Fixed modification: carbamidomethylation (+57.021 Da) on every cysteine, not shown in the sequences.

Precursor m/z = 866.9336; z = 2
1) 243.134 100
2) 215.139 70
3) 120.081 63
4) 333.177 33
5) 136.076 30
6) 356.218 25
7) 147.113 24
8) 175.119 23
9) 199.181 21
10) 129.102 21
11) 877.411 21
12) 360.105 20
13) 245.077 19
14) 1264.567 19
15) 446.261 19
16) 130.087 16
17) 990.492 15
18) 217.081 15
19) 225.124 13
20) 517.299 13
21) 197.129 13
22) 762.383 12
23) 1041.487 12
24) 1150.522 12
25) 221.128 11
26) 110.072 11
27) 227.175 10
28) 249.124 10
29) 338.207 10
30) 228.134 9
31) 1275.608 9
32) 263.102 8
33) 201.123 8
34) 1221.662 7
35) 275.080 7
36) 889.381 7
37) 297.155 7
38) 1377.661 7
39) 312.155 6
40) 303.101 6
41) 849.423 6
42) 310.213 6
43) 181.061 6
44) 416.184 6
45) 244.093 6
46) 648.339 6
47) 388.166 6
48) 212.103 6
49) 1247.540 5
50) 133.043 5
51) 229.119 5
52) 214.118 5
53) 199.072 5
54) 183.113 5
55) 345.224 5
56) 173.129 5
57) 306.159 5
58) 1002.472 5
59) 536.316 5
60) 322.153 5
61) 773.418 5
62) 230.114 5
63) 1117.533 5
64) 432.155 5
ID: ELIINCIDNMAIGEK
Confidence: 99%
Formula: C73H125N19O25S2 | Calculated mass: 1731.8535 Da | Explained intensity: 58% | Backbone bonds with an ion: 12 of 14 | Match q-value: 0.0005 | Neutral mass: 1731.853 Da | Order not fixed by the main ion series: E1-L2, G13-E14
Identified fragments: 129.102 y1-H2O, 130.087 y1-NH3, 133.043 immonium C(cam), 147.113 y1, 199.181 internal-LI-CO, 201.123 internal-ID-CO, 215.139 a2, 225.124 b2-H2O, 227.175 internal-LI, 228.134 internal-IN, 229.119 internal-ID, 243.134 b2, 275.080 internal-NC, 333.177 y3, 338.207 b3-H2O, 356.218 b3, 388.166 internal-INC, 432.155 internal-DNMA, 446.261 y4, 517.299 y5, 648.339 y6, 762.383 y7, 877.411 y8, 990.492 y9, 1150.522 y10, 1247.540 y11-NH3, 1264.567 y11, 1377.661 y12

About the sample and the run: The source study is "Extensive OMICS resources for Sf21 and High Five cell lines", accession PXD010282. Species in the dataset: Spodoptera frugiperda and Trichoplusia ni. Experimental condition: strain: Sf21; material: cells; extract: tryptic peptides, high pH reversed-phase prefractionated; method: MaxQuant Andromeda peak list, HCD FTMS. Digested with trypsin. Charge deconvolution was applied to those fragments whose charge was readable.